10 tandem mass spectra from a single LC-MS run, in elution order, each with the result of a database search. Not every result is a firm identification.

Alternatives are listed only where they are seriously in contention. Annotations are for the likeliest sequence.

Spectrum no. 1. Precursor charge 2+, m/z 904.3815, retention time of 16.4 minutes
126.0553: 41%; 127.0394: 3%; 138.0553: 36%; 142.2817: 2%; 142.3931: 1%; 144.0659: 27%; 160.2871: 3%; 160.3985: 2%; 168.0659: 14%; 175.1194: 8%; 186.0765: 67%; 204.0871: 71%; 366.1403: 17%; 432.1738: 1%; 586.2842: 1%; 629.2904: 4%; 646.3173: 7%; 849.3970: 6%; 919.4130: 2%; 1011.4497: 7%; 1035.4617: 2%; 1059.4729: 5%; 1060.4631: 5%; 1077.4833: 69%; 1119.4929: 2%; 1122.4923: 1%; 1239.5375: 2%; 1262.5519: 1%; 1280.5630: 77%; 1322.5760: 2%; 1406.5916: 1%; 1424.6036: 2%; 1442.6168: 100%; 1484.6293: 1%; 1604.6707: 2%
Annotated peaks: no assignments
Match: no reliable match

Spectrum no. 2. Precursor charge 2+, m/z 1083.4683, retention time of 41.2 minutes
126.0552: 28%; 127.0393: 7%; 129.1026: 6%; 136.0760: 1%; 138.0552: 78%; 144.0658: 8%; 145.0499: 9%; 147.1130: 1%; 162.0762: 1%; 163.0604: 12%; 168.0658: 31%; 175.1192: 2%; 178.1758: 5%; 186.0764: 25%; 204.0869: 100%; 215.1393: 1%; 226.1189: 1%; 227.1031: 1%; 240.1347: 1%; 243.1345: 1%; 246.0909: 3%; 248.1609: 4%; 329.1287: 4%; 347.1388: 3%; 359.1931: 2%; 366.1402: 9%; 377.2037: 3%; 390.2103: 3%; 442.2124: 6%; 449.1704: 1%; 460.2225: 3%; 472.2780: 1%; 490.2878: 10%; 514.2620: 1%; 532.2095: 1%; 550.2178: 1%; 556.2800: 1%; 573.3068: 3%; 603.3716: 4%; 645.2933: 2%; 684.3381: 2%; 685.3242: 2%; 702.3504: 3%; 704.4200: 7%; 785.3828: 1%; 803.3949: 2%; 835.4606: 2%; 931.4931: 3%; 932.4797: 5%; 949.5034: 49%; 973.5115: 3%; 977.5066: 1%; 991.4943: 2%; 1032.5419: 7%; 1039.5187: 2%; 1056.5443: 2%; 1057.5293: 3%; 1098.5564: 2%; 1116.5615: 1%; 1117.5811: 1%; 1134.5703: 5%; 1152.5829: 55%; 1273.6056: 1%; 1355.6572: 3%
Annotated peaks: 147.1130 (y1) | 248.1609 (y2) | 377.2037 (y3) | 490.2878 (y4) | 603.3716 (y5) | 704.4200 (y6) | 835.4606 (y7) | 246.0909 (b2) | 347.1388 (b3) | 460.2225 (b4) | 573.3068 (b5) | 702.3504 (b6) | 803.3949 (b7) | 129.1026 (y1-H2O) | 359.1931 (y3-H2O) | 472.2780 (y4-H2O) | 329.1287 (b3-H2O) | 442.2124 (b4-H2O) | 556.2800 (b5-NH3) | 684.3381 (b6-H2O) | 685.3242 (b6-NH3) | 785.3828 (b7-H2O) | 138.0552 (HexNAc fragment) | 144.0658 (HexNAc fragment) | 168.0658 (HexNAc-2H2O) | 186.0764 (HexNAc-H2O) | 204.0869 (HexNAc) | 366.1402 (HexHexNAc) | 949.5034 (Y0) | 1152.5829 (Y1) | 1355.6572 (Y2) | 215.1393 (int TI) | 243.1345 (int LE)
Match: N[+1216.4229]MTILETK
Certainty: 0.90
Calculated mass: 2164.9179 Da

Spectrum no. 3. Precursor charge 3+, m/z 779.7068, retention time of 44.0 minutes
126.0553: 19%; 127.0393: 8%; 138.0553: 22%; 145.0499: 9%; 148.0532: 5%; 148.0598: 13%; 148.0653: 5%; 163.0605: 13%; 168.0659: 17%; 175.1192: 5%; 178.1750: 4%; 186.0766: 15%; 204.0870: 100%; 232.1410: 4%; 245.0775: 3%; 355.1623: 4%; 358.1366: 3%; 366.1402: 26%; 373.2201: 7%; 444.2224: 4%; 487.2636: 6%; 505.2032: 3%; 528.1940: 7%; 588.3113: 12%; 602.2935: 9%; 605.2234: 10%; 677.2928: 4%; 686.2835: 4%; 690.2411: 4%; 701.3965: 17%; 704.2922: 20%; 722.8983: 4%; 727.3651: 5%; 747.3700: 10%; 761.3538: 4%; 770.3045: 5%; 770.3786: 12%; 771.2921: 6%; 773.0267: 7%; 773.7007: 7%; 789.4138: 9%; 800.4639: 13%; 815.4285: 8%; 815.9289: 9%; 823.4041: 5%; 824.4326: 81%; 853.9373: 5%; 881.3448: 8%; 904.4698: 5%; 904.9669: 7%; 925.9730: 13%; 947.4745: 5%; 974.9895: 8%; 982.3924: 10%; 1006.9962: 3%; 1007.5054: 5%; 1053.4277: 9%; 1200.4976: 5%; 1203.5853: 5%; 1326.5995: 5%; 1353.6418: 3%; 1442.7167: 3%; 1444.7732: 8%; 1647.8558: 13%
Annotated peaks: 175.1192 (y1) | 373.2201 (y3) | 487.2636 (y4) | 588.3113 (y5) | 701.3965 (y6) | 800.4639 (y7) | 727.3651 (b8-NH3) | 138.0553 (HexNAc fragment) | 168.0659 (HexNAc-2H2O) | 186.0766 (HexNAc-H2O) | 204.0870 (HexNAc) | 366.1402 (HexHexNAc) | 528.1940 (Hex2HexNAc) | 722.8983 (Y0^2+) | 824.4326 (Y1^2+) | 925.9730 (Y2^2+) | 1006.9962 (Y3^2+) | 1444.7732 (Y0) | 1647.8558 (Y1) | 1007.5054 (Y3^2+ isotope)
Match: AN[+892.3172]STGTLVITNPTR
Certainty: 0.90
Calculated mass: 2336.0854 Da

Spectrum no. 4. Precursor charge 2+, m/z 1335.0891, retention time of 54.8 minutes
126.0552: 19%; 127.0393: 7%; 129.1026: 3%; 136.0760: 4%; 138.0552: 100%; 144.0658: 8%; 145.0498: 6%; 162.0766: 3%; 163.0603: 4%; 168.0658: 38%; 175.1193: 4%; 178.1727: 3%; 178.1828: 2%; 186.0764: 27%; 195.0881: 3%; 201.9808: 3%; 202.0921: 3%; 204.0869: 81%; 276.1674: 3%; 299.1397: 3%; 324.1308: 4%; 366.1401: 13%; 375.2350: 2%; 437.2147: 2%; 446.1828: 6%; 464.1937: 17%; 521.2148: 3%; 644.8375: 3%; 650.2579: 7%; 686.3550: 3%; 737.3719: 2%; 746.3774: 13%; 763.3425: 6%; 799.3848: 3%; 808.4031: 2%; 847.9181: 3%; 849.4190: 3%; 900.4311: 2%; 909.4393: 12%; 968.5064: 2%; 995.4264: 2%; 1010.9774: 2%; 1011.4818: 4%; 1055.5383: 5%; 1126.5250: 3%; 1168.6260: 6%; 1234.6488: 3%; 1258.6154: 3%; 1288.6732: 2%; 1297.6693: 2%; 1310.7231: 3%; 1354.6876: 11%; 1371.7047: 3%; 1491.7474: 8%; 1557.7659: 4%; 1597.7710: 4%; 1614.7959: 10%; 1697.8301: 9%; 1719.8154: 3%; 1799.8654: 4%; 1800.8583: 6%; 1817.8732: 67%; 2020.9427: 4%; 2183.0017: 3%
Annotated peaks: 175.1193 (y1) | 276.1674 (y2) | 375.2350 (y3) | 1288.6732 (y11) | 644.8375 (y11^2+) | 464.1937 (b3) | 521.2148 (b4) | 650.2579 (b5) | 763.3425 (b6) | 1126.5250 (b9) | 446.1828 (b3-H2O) | 995.4264 (b8-H2O) | 299.1397 (a2) | 138.0552 (HexNAc fragment) | 144.0658 (HexNAc fragment) | 168.0658 (HexNAc-2H2O) | 186.0764 (HexNAc-H2O) | 204.0869 (HexNAc) | 366.1401 (HexHexNAc) | 909.4393 (Y1^2+) | 1010.9774 (Y2^2+) | 1614.7959 (Y0) | 1817.8732 (Y1) | 2020.9427 (Y2) | 2183.0017 (Y3) | 195.0881 (int HG) | 324.1308 (int HGE) | 437.2147 (int HGEL) | 136.0760 (imm. Y) | 1011.4818 (Y2^2+ isotope)
Match: YYHGELSYLN[+1054.3700]VTR
Certainty: 0.90
Calculated mass: 2668.1538 Da

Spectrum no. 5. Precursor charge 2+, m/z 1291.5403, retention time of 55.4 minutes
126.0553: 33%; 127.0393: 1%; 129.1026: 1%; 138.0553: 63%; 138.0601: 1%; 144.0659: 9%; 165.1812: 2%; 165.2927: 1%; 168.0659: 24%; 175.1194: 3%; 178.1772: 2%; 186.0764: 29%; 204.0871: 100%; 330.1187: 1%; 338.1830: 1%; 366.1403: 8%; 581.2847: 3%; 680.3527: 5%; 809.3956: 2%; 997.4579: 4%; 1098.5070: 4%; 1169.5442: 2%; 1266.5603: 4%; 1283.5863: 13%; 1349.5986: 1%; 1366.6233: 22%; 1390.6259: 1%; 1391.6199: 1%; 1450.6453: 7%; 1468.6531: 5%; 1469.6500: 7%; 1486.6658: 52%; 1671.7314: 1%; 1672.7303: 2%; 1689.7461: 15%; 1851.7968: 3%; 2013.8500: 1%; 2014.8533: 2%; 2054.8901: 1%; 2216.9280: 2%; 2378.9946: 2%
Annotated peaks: 175.1194 (y1) | 338.1830 (y2) | 581.2847 (y4) | 680.3527 (y5) | 809.3956 (y6) | 997.4579 (y8) | 1098.5070 (y9) | 1169.5442 (y10) | 138.0553 (HexNAc fragment) | 144.0659 (HexNAc fragment) | 168.0659 (HexNAc-2H2O) | 186.0764 (HexNAc-H2O) | 204.0871 (HexNAc) | 366.1403 (HexHexNAc) | 1283.5863 (Y0) | 1486.6658 (Y1) | 1689.7461 (Y2) | 1851.7968 (Y3) | 2013.8500 (Y4) | 2014.8533 (Y4 isotope)
Match: N[+1298.4760]ATGMEVGWYR
Certainty: 0.90
Calculated mass: 2581.0524 Da

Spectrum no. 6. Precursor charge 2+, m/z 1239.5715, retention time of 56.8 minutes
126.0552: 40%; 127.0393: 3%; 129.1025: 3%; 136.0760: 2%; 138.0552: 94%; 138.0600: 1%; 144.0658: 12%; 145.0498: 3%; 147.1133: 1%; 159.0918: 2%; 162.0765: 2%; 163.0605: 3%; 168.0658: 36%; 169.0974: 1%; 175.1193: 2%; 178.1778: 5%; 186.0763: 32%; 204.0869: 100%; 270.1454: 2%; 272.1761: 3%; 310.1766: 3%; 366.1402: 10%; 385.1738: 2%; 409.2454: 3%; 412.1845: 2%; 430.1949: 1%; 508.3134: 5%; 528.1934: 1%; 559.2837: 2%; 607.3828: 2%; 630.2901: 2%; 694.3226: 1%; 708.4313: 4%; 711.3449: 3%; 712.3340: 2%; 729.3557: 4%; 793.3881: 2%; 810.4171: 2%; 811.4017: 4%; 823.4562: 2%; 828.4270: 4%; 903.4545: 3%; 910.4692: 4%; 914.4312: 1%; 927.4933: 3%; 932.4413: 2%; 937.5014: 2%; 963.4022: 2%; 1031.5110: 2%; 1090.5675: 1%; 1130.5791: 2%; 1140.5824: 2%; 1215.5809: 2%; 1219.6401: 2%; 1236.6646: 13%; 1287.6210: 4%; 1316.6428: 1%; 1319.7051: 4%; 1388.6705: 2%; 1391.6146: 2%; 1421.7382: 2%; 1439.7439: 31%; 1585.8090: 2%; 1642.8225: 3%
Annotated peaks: 147.1133 (y1) | 310.1766 (y2) | 409.2454 (y3) | 508.3134 (y4) | 607.3828 (y5) | 708.4313 (y6) | 823.4562 (y7) | 937.5014 (y8) | 630.2901 (b5) | 729.3557 (b6) | 828.4270 (b7) | 927.4933 (b8) | 1090.5675 (b9) | 129.1025 (y1-H2O) | 711.3449 (b6-H2O) | 712.3340 (b6-NH3) | 810.4171 (b7-H2O) | 811.4017 (b7-NH3) | 910.4692 (b8-NH3) | 272.1761 (a2) | 138.0552 (HexNAc fragment) | 144.0658 (HexNAc fragment) | 168.0658 (HexNAc-2H2O) | 186.0763 (HexNAc-H2O) | 204.0869 (HexNAc) | 366.1402 (HexHexNAc) | 528.1934 (Hex2HexNAc) | 1236.6646 (Y0) | 1439.7439 (Y1) | 1585.8090 (Y1+Fuc) | 1642.8225 (Y2) | 430.1949 (int NDTV) | 136.0760 (imm. Y) | 159.0918 (imm. W)
Match: WINDTVVVYK, glycosylated (about 1241 Da of glycan, composition uncertain)
Certainty: 0.90

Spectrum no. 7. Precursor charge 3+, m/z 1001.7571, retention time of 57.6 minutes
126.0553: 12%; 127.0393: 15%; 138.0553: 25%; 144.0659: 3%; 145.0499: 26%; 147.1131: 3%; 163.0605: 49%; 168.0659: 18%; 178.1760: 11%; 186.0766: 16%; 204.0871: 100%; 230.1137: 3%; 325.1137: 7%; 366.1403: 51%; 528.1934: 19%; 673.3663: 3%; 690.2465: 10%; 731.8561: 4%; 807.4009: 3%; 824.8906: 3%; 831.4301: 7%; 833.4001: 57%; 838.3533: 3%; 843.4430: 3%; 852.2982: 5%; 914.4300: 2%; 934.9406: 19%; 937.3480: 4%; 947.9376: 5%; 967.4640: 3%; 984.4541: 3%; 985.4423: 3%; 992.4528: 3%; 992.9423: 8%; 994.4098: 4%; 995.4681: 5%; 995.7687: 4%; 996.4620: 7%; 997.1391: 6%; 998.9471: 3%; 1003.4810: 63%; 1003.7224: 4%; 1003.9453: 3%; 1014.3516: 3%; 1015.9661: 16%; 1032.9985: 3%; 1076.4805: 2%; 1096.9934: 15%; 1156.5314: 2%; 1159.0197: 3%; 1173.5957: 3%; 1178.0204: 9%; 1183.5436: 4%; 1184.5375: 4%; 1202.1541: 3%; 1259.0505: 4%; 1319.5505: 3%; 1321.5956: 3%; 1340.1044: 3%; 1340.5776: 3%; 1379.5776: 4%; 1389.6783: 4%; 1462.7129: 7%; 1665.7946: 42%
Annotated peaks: 147.1131 (y1) | 673.3663 (y6) | 831.4301 (y8) | 138.0553 (HexNAc fragment) | 144.0659 (HexNAc fragment) | 168.0659 (HexNAc-2H2O) | 186.0766 (HexNAc-H2O) | 204.0871 (HexNAc) | 366.1403 (HexHexNAc) | 528.1934 (Hex2HexNAc) | 731.8561 (Y0^2+) | 833.4001 (Y1^2+) | 934.9406 (Y2^2+) | 1015.9661 (Y3^2+) | 1096.9934 (Y4^2+) | 1178.0204 (Y5^2+) | 1462.7129 (Y0) | 1665.7946 (Y1) | 230.1137 (int SAA)
Match: SLWN[+1540.5285]MSAANNNIK
Certainty: 0.90
Calculated mass: 3002.2320 Da

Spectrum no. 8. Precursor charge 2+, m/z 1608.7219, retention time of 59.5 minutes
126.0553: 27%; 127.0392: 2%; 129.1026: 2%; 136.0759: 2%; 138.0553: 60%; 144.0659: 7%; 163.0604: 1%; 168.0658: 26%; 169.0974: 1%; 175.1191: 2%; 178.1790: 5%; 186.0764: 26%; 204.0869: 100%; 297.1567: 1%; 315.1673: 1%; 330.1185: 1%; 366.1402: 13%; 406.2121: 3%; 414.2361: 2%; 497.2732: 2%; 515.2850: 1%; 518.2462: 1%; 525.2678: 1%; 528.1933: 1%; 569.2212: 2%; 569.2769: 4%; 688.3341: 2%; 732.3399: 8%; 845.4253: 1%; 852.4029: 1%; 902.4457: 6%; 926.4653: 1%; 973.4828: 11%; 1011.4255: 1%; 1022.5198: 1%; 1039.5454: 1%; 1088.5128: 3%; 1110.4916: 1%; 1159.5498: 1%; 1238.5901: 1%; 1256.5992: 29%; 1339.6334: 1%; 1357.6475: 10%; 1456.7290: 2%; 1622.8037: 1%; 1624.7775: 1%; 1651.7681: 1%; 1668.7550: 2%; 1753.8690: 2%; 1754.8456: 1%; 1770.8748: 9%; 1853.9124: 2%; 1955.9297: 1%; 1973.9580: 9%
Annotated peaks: 406.2121 (y3) | 569.2769 (y4) | 732.3399 (y5) | 845.4253 (y6) | 902.4457 (y7) | 973.4828 (y8) | 1088.5128 (y9) | 1159.5498 (y10) | 1256.5992 (y11) | 1357.6475 (y12) | 1456.7290 (y13) | 315.1673 (b3) | 414.2361 (b4) | 515.2850 (b5) | 926.4653 (b10) | 1039.5454 (b11) | 1624.7775 (b15) | 129.1026 (y1-H2O) | 1238.5901 (y11-H2O) | 1339.6334 (y12-H2O) | 297.1567 (b3-H2O) | 497.2732 (b5-H2O) | 1022.5198 (b11-NH3) | 138.0553 (HexNAc fragment) | 144.0659 (HexNAc fragment) | 168.0658 (HexNAc-2H2O) | 186.0764 (HexNAc-H2O) | 204.0869 (HexNAc) | 366.1402 (HexHexNAc) | 528.1933 (Hex2HexNAc) | 1770.8748 (Y0) | 1973.9580 (Y1) | 169.0974 (int PA) | 525.2678 (int PADAGI) | 136.0759 (imm. Y)
Match: ISNVTPADAGIYYC[+57.0215]VK with an N-glycan of about 1445 Da, composition not settled, taking the precursor as the M+1 isotope peak
Certainty: 0.90

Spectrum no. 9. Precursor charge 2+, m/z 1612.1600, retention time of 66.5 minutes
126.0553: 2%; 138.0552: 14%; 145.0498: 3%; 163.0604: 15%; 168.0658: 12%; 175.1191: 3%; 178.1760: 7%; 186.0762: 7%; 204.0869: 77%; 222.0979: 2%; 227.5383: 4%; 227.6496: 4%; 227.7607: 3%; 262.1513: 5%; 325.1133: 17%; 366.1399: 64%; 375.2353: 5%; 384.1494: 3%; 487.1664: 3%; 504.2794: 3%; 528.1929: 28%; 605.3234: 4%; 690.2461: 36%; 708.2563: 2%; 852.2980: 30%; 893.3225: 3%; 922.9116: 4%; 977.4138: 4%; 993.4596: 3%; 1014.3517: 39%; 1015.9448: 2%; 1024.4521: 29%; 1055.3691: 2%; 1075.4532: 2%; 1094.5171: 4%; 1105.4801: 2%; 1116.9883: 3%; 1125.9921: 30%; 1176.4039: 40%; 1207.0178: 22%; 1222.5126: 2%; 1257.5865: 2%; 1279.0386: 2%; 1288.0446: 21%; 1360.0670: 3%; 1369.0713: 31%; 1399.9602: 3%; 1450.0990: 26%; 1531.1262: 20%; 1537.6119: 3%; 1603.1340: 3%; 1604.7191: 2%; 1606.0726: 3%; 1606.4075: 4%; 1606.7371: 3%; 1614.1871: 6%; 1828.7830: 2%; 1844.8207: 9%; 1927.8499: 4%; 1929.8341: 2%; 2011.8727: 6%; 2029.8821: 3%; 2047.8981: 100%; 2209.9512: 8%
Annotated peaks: 175.1191 (y1) | 262.1513 (y2) | 375.2353 (y3) | 504.2794 (y4) | 605.3234 (y5) | 993.4596 (y8) | 1094.5171 (y9) | 1257.5865 (y10) | 138.0552 (HexNAc fragment) | 168.0658 (HexNAc-2H2O) | 186.0762 (HexNAc-H2O) | 204.0869 (HexNAc) | 366.1399 (HexHexNAc) | 528.1929 (Hex2HexNAc) | 922.9116 (Y0^2+) | 1024.4521 (Y1^2+) | 1125.9921 (Y2^2+) | 1207.0178 (Y3^2+) | 1288.0446 (Y4^2+) | 1369.0713 (Y5^2+) | 1844.8207 (Y0) | 2047.8981 (Y1)
Match: DAMVGN[+1378.4757]YTC[+57.0215]EVTELSR
Certainty: 0.90
Calculated mass: 3222.2837 Da

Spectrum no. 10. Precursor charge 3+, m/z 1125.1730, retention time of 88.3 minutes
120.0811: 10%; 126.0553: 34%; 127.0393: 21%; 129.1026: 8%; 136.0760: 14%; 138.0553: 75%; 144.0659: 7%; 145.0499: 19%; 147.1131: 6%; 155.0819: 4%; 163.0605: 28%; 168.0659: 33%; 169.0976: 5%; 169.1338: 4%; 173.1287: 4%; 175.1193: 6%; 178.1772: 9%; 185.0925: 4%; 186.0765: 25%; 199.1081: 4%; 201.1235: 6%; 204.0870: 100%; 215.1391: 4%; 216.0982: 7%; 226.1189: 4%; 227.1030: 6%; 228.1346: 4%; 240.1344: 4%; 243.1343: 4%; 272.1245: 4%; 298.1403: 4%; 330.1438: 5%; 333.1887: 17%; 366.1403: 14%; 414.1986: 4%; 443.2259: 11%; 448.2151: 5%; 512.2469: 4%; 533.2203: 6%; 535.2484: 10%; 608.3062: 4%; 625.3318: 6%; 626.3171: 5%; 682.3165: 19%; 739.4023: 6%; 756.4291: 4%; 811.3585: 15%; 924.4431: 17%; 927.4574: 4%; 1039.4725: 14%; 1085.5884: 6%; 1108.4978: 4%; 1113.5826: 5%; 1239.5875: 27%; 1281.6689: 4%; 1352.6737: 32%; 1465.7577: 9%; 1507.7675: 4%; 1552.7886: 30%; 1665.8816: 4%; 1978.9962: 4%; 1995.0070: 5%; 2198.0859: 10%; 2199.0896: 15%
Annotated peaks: 175.1193 (y1) | 333.1887 (y3) | 448.2151 (y4) | 535.2484 (y5) | 682.3165 (y6) | 811.3585 (y7) | 924.4431 (y8) | 1039.4725 (y9) | 1239.5875 (y11) | 1352.6737 (y12) | 1465.7577 (y13) | 1552.7886 (y14) | 1665.8816 (y15) | 216.0982 (b2) | 330.1438 (b3) | 443.2259 (b4) | 756.4291 (b7) | 1108.4978 (y10-H2O) | 512.2469 (b5-H2O) | 625.3318 (b6-H2O) | 626.3171 (b6-NH3) | 739.4023 (b7-NH3) | 138.0553 (HexNAc fragment) | 144.0659 (HexNAc fragment) | 168.0659 (HexNAc-2H2O) | 186.0765 (HexNAc-H2O) | 204.0870 (HexNAc) | 366.1403 (HexHexNAc) | 1995.0070 (Y0) | 2198.0859 (Y1) | 173.1287 (int IS-CO) | 201.1235 (int IS) | 215.1391 (int LE-CO) | 228.1346 (int NI) | 243.1343 (int LE) | 120.0811 (imm. F) | 2199.0896 (Y1 isotope)
Match: TNNISILLSDLEFSDTGR, glycosylated (about 1379 Da of glycan, composition uncertain)
Certainty: 0.90

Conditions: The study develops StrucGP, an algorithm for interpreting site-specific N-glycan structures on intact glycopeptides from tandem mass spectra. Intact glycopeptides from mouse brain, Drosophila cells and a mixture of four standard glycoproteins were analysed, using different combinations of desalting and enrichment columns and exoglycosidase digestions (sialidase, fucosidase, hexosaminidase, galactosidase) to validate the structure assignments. Experimental condition: organism: Mus musculus; material: brain; treatment: sialidase. Cleavage enzyme: trypsin. Acquisition details: instrument Orbitrap Fusion Lumos, fragmentation HCD.